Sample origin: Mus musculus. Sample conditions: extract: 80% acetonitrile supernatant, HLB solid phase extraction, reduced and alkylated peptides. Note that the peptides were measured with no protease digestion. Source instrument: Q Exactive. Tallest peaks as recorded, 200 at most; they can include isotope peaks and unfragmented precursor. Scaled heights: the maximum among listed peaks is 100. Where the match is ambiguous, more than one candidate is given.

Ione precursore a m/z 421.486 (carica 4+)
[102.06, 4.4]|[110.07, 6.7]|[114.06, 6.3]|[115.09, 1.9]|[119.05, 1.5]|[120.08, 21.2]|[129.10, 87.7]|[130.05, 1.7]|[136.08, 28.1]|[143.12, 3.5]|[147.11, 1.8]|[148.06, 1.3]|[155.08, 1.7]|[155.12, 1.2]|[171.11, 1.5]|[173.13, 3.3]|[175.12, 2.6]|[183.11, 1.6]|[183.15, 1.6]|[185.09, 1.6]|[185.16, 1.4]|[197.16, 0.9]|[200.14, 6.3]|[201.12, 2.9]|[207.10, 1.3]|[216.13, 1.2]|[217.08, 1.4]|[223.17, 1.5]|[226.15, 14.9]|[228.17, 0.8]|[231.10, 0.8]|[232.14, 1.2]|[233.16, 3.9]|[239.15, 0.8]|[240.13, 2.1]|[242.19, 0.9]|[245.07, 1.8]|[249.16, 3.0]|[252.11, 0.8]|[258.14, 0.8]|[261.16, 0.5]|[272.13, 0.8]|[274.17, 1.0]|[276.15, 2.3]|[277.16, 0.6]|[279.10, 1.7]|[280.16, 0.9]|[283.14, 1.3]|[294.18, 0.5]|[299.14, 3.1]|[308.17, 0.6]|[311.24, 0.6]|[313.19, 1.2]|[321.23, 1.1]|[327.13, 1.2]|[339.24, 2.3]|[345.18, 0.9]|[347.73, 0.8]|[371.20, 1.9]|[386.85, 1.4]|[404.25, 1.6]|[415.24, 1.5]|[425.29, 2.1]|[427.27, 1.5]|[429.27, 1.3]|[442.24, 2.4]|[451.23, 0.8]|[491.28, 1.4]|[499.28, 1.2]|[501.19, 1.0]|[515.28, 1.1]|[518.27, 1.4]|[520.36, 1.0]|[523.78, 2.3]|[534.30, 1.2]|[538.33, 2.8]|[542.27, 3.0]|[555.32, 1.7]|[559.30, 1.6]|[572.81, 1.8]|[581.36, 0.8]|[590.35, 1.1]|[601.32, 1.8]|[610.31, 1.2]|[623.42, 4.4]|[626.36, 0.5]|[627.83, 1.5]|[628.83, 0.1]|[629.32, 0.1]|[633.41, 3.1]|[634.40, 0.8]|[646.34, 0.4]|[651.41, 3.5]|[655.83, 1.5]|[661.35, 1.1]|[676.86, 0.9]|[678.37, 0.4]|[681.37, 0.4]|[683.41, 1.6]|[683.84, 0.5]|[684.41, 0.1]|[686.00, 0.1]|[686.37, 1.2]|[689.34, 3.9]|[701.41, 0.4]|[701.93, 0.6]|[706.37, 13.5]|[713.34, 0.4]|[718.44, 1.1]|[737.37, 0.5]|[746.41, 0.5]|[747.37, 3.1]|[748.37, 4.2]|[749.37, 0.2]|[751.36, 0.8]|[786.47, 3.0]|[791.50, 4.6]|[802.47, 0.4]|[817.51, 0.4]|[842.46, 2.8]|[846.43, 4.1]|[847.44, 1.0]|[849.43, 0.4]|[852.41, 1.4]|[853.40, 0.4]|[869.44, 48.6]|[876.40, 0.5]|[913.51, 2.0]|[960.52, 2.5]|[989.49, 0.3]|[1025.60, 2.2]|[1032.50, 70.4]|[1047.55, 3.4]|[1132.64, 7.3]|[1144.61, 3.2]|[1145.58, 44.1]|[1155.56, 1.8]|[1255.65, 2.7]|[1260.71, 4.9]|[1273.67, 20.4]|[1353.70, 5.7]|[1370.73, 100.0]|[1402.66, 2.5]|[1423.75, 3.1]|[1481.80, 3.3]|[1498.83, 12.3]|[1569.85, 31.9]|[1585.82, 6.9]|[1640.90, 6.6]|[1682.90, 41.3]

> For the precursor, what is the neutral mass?
Mass (neutral) 1681.915 Da, computed as (m/z − 1.00728) × 4.

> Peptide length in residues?
Length: 14 residues.

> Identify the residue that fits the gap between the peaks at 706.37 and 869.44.
The match is tyrosine (Y): gap 163.07, residue mass 163.06.

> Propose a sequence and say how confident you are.
(+42.01)-AAKPKLYYFNGRGR (confidence 0.90)

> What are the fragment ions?
b1 = 114.06 | immonium F = 120.08 | immonium Y = 136.08 | y1 = 175.12 | b2 = 185.09 | int(AK) = 200.14 | int(KP) = 226.15 | y2 = 232.14 | int(KL) = 242.19 | int(LY-CO) = 249.16 | b5-NH3 2+ = 261.16 | int(LY) = 277.16 | y5 2+ = 280.16 | int(YY-CO) = 299.14 | b3 = 313.19 | int(YY) = 327.13 | int(PKL) = 339.24 | y6-NH3 2+ = 345.18 | int(AKPK) = 425.29 | b5 = 538.33 | y5-NH3 = 542.27 | y5 = 559.30 | a6 = 623.42 | b6-H2O = 633.41 | b6 = 651.41 | y6-NH3 = 689.34 | y6 = 706.37 | y7-NH3 = 852.41 | y7 = 869.44 | b8-NH3 = 960.52 | y8 = 1032.50 | y9 = 1145.58 | y10 = 1273.67 | y11-NH3 = 1353.70 | y11 = 1370.73 | y12-NH3 = 1481.80 | y12 = 1498.83 | y13 = 1569.85 | prec = 1682.90